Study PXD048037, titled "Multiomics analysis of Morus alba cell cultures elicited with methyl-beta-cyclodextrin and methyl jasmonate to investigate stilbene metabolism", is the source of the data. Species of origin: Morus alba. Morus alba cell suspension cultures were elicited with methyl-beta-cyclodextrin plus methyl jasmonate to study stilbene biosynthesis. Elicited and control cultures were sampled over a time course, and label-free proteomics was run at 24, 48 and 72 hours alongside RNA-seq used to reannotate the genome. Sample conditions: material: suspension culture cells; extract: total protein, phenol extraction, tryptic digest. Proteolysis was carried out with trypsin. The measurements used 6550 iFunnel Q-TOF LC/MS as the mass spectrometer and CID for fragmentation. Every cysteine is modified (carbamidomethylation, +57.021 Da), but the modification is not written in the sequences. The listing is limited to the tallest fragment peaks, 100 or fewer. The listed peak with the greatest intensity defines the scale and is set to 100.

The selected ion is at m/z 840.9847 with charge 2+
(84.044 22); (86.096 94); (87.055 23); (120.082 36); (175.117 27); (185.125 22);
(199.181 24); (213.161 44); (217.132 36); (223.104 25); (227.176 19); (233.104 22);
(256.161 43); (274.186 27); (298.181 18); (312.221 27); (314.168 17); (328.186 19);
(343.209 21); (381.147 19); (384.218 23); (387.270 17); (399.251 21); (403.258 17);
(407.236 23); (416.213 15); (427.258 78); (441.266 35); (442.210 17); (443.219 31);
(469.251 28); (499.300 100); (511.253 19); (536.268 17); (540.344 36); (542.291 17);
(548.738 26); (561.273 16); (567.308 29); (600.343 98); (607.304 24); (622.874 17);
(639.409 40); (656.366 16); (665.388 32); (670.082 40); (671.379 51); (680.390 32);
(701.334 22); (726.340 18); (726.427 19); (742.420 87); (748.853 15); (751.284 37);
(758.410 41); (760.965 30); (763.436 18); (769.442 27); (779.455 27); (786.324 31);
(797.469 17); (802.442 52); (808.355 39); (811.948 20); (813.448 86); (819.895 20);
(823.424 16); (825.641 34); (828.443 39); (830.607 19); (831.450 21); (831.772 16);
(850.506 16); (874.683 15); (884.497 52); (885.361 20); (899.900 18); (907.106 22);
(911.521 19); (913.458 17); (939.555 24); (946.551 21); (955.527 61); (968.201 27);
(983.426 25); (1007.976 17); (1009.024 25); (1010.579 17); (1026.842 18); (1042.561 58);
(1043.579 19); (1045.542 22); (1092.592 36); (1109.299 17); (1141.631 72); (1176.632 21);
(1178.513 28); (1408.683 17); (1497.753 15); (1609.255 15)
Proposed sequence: VLVDIVSAAAAATPGLGR, probability 0.99
Formula: C74H129N21O23
Calculated monoisotopic mass: 1679.9570 Da
Precursor mass error: -1.3 ppm
Matched intensity: 38%
Cleavages seen: 12 of 17
Source protein: dynamin GTPase (L484_012638, W9SHM5)
Location: 438-455
Peaks accounted for:
| m/z | ion |
|---|---|
| 175.117 | y1 |
| 499.300 | y5 |
| 600.343 | y6 |
| 671.379 | y7 |
| 742.420 | y8 |
| 813.448 | y9 |
| 407.236 | y9^2 |
| 884.497 | y10 |
| 955.527 | y11 |
| 1042.561 | y12 |
| 1141.631 | y13 |
| 213.161 | b2 |
| 427.258 | b4 |
| 540.344 | b5 |
| 639.409 | b6 |
| 726.427 | b7 |
| 797.469 | b8 |
| 939.555 | b10 |
| 1010.579 | b11 |
| 779.455 | b8-H2O |
| 850.506 | b9-H2O |
| 328.186 | internal-LVD |
| 86.096 | imm(L/I) |